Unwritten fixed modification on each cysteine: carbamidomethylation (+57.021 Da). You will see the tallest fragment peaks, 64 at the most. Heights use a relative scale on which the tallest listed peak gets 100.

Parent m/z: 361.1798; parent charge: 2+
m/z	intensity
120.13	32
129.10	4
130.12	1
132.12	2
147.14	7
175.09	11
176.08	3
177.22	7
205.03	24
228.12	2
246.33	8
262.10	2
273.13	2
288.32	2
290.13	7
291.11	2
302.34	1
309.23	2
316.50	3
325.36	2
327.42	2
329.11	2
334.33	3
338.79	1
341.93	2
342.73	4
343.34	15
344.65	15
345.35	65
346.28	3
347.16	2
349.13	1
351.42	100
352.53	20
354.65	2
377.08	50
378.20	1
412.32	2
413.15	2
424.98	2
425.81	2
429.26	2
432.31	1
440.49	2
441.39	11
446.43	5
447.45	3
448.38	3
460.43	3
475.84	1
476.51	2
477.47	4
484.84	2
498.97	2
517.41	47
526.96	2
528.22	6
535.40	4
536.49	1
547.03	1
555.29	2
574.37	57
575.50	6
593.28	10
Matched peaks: 147.14 y1 +K, 345.35 y3 +PT, 460.43 y4 +D, 517.41 y5 +G, 574.37 y6 +G, 205.03 b2 +FG, 262.10 b3 +G, 377.08 b4 +D, 129.10 y1-H2O, 177.22 a2, 378.20 b4 13C
Best match: FGGDPTK
Estimated confidence: 95%
Competing matches: nothing close
Mods: none | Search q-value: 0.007 | Observed mass: 720.345 Da

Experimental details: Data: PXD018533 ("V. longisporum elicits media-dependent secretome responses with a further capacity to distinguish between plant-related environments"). Sample from Verticillium longisporum. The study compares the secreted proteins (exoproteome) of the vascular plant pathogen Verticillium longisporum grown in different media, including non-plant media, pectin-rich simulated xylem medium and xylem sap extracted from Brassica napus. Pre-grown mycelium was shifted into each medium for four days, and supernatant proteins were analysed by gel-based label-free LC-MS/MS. Conditions of this sample: strain: Vl43; material: culture supernatant (exoproteome); medium: simulated xylem medium; time: 4 days in test medium after 4 days pre-culture. The peptides come from proteins digested with trypsin. Spectra were acquired by CID fragmentation; the instrument was LTQ Orbitrap Velos. Fragment tolerance: 0.5 m/z.